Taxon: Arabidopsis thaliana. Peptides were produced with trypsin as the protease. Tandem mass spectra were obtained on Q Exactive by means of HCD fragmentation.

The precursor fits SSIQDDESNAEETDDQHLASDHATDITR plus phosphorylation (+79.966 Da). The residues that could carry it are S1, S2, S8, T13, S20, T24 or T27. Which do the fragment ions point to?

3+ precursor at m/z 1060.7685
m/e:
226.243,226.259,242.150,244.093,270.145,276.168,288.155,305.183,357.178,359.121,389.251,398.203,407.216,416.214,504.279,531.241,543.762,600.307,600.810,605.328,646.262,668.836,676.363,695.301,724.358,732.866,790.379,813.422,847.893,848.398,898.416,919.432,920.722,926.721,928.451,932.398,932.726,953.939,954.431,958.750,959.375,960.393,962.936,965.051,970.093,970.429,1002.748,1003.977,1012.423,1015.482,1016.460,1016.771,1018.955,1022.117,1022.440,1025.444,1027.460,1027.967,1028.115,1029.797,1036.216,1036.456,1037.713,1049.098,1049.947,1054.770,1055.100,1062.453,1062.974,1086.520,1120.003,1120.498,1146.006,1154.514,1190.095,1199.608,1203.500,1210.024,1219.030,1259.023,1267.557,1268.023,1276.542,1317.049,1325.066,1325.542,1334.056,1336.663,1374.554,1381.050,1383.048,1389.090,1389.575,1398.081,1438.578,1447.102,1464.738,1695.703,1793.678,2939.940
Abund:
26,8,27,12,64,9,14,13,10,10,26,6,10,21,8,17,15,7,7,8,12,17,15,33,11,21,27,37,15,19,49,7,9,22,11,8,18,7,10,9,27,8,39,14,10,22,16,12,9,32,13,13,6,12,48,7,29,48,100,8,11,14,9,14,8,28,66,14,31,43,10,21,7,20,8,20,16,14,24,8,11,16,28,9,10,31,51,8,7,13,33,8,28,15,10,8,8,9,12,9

When tested against y16 2+ at 898.416, y17 2+ at 962.936 and y19 2+ at 1062.974, the placement at S8 holds and the placement at T13 does not. Evidence: b4 at 416.214, y23 2+ at 1325.542 and y24 2+ at 1383.048. Fits S8. Does not fit S2. b4 at 416.214, y23 2+ at 1325.542 and y24 2+ at 1383.048 can be explained by S8 but not by S1. Answer: S8 (SSIQDDES(+79.97)NAEETDDQHLASDHATDITR).

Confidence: secure, 99%
Peak labels: 1028.115 (precursor-H3PO4 3+) | 1055.100 (precursor-NH3 3+) | 270.145 (b3-H2O) | 1334.056 (y24-H3PO4 2+) | 898.416 (y16 2+) | 1027.967 (y18 2+ 13C) | 1086.520 (y10) | 962.936 (y17 2+) | 813.422 (y7) | 1383.048 (y24 2+) | 1015.482 (y9) | 1325.542 (y23 2+) | 1062.974 (y19 2+) | 1027.460 (y18 2+) | 1054.770 (precursor-H2O 3+) | 1276.542 (y23-H3PO4 2+) | 790.379 (y14 2+) | 242.150 (int IQ) | 389.251 (y3) | 1219.030 (y22-H3PO4 2+) | 732.866 (y13 2+) | 1120.498 (y20 2+ 13C) | 416.214 (b4) | 1199.608 (y11) | 1154.514 (y21-H3PO4 2+) | 848.398 (y15 2+ 13C) | 531.241 (b5) | 668.836 (y12 2+) | 1268.023 (y22 2+) | 1203.500 (y21 2+) | 1002.748 (y26 3+) | 847.893 (y15 2+) | 1398.081 (y25-H3PO4 2+) | 676.363 (y6) | 543.762 (y10 2+) | 288.155 (b3) | 965.051 (y25 3+) | 244.093 (int QD) | 724.358 (y13-NH3 2+) | 928.451 (y8) | 357.178 (int IQD) | 954.431 (y17-NH3 2+) | 407.216 (y7 2+) | 359.121 (int QDD) | 1120.003 (y20 2+) | 276.168 (y2) | 504.279 (y4) | 605.328 (y5) | 1259.023 (y22-H2O 2+) | 1336.663 (y12) | 600.810 (y11 2+ 13C) | 953.939 (y17-H2O 2+) | 600.307 (y11 2+) | 398.203 (b4-H2O) | 1018.955 (y18-NH3 2+)